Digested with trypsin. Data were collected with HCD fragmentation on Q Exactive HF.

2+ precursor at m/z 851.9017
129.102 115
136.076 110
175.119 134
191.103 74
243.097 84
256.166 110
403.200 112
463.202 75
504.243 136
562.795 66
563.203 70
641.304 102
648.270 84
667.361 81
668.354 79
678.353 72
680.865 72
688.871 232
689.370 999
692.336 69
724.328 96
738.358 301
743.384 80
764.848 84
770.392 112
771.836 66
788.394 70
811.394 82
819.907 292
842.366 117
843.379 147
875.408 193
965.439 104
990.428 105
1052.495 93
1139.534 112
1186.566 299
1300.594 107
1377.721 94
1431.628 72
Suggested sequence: GVVM[+15.9949]NPVDHPHGGGEGK, probability 99%
PTMs: oxidation on M4; Chemical formula: C71H111N23O24S; Calculated mass: 1701.7893 Da; Precursor mass error: -0.3 ppm; Share of listed intensity explained: 42%; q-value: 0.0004
Identified fragments: y8 = 738.36, y12 = 1186.57, parent-CH4SO 2+ = 819.91, y9 = 875.41, parent-NH3 2+ = 843.38, y6 = 504.24, a2 = 129.10, b4 = 403.20, b3 = 256.17, y13 = 1300.59, y10 = 990.43, b9 = 965.44, y7 = 641.30, y14 2+ = 724.33, y15-H2O 2+ = 764.85